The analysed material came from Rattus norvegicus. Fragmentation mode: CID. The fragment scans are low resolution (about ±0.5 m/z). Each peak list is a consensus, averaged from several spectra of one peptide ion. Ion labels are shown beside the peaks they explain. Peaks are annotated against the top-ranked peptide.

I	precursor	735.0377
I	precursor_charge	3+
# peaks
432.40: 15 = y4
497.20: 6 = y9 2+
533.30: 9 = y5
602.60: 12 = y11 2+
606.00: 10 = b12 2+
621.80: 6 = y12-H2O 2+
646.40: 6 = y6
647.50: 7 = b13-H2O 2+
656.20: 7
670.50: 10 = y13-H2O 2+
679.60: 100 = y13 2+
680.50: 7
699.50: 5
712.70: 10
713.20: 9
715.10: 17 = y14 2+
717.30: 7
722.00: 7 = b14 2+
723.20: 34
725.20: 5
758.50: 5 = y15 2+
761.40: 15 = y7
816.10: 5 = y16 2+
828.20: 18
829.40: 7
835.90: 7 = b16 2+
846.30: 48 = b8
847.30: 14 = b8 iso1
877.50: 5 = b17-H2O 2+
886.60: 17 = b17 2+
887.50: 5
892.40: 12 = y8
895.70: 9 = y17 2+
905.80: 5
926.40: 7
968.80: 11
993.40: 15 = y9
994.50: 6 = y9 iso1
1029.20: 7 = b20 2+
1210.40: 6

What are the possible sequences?
#1 LSLVC[+57.0215]DSAPGPITMDLTGDLK (confidence 0.99)

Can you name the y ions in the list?
y4, y5, y6, y7, y8, y9, y11, y13, y14, y15, y16 and y17.

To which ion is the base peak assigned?
m/z 679.60 = y13 2+; the last 13 residues (PGPITMDLTGDLK), charge 2+.

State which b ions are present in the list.
b8, b12, b14, b16, b17 and b20.

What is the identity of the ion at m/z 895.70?
The ion y17 2+ gives the peak at m/z 895.70; it corresponds to the last 17 residues (CDSAPGPITMDLTGDLK), charge 2+.